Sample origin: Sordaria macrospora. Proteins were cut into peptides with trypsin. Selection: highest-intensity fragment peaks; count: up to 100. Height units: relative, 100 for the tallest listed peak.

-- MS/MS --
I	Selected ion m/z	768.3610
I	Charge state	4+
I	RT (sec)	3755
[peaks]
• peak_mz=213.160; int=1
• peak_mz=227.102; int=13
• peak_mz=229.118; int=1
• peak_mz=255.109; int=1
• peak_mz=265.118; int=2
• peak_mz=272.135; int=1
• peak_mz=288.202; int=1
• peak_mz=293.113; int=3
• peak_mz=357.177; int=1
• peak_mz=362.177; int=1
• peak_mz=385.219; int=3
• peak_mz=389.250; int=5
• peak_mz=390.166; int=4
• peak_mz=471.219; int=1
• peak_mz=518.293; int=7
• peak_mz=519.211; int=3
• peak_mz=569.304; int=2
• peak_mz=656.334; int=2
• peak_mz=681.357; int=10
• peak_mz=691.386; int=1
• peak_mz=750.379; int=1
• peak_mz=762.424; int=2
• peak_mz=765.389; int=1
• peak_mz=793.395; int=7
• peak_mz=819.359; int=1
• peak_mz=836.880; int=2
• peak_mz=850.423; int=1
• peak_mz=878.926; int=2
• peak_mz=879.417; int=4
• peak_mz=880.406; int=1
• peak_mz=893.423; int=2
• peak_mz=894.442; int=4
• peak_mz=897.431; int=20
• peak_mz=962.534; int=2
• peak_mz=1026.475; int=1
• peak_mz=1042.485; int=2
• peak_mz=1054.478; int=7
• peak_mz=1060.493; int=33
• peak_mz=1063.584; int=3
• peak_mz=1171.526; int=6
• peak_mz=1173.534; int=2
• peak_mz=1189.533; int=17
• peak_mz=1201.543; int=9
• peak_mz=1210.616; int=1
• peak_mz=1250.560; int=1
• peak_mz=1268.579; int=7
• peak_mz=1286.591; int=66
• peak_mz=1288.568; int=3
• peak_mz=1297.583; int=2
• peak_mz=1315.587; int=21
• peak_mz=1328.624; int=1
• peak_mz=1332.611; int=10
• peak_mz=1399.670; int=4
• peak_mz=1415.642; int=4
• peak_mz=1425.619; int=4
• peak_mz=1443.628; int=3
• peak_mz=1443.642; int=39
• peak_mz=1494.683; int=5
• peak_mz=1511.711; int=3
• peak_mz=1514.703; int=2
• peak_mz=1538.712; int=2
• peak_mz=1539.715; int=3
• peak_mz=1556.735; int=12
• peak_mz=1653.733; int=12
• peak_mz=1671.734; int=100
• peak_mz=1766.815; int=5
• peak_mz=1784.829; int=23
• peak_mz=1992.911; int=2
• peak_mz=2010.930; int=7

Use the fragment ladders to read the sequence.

Precursor m/z = 768.3610, charge = 4+, neutral mass = 3069.415 Da.

y-ion series, C-terminus onward, starting at 19.018 (water plus a proton):
y2 288.202: +269.184 = a mass that would fit L/I + R
y3 389.250: +101.048 = T
y4 518.293: +129.043 = E
y5 681.357: +163.064 = Y
y7 897.431: +216.074 = a mass that would fit D + T, or E + S
y8 1060.493: +163.062 = Y
y9 1189.533: +129.040 = E
y10 1286.591: +97.058 = P
y11 1399.670: +113.079 = L/I
y12 1514.703: +115.033 = D
Delta (MH+ - last y): 1555.72 = a gap that this step does not resolve

b-ion series, N-terminus onward, starting at 1.007 (a proton):
b2 272.135: +271.128 = a mass that would fit D + R
b3 385.219: +113.084 = L/I
b5 569.304: +184.085 = a mass that would fit P + S
b6 656.334: +87.030 = S
b7 793.395: +137.061 = H
b8 894.442: +101.047 = T
b9 1054.478: +160.036 = C(+57.02)
b10 1201.543: +147.065 = F
b11 1315.587: +114.044 = N
b12 1443.642: +128.055 = Q
b13 1556.735: +113.093 = L/I
b15 1784.829: +228.094 = a mass that would fit D + L/I, or E + V, or M + P, or N + N
b17 2010.930: +226.101 = a mass that would fit E + P

The steps fix [271.128 Da]L[184.085 Da]SHTC(cam)FNQLDLPEY[216.074 Da]YET[269.184 Da], where a mass stands for residues that they leave open. Leu and Ile weigh the same, so both are written L.

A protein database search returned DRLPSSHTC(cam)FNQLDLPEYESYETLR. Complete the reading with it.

271.128: DR, 271.128 by calculation
184.085: PS, 184.085 by calculation
216.074: ES, 216.075 by calculation
269.184: LR, 269.185 by calculation
The peptide's calculated mass is 3069.414 Da.

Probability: 99%
Matched peaks: internal-PE = 227.102, internal-LD = 229.118, b2-NH3 = 255.109, internal-EY-CO = 265.118, b2 = 272.135, y2 = 288.202, internal-EY = 293.113, internal-QLD = 357.177, b3 = 385.219, y3 = 389.250, internal-PEY = 390.166, internal-NQLD = 471.219, y4 = 518.293, internal-PEYE = 519.211, b5 = 569.304, b6 = 656.334, y5 = 681.357, y6-H2O = 750.379, b7 = 793.395, y7-H2O = 879.417, y7-NH3 = 880.406, b8 = 894.442, y7 = 897.431, a9 = 1026.475, y8-H2O = 1042.485, b9 = 1054.478, y8 = 1060.493, y9-H2O = 1171.526, y9 = 1189.533, b10 = 1201.543, y10-H2O = 1268.579, y10 = 1286.591, b11-H2O = 1297.583, b11 = 1315.587, y11 = 1399.670, a12 = 1415.642, b12-H2O = 1425.619, b12 = 1443.642, y12 = 1514.703, b13-H2O = 1538.712, b13-H2O isotope = 1539.715, b13 = 1556.735, b14-H2O = 1653.733, b15-H2O = 1766.815, b15 = 1784.829, b17-H2O = 1992.911, b17 = 2010.930